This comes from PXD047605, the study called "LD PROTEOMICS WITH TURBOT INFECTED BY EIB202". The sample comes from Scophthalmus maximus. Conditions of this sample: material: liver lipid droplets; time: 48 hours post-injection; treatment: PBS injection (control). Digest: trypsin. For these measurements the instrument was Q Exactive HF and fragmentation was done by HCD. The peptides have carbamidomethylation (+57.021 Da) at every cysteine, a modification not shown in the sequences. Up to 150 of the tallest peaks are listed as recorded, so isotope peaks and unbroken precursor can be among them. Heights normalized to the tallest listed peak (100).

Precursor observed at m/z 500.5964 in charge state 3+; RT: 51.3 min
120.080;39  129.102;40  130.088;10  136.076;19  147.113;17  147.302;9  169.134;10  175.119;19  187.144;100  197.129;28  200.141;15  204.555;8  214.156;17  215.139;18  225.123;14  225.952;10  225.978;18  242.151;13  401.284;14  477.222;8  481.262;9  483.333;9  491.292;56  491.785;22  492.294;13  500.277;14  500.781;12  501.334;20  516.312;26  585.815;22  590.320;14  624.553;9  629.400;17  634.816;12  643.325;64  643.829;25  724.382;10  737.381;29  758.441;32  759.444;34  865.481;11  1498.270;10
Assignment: TLDGFTKFLESGGK, 0.99
Modifications: none | Theoretical neutral mass: 1498.7668 Da | Measured neutral mass: 1498.767 Da
Fragment annotation:
187.144	a2
643.325	y12++
129.102	y1-H2O
120.080	immonium F
737.381	y7
197.129	b2-H2O
643.829	y12++ isotope
585.815	y11++
215.139	b2
147.113	y1
590.320	y6
634.816	y12-NH3++
865.481	y8
130.088	y1-NH3
477.222	y5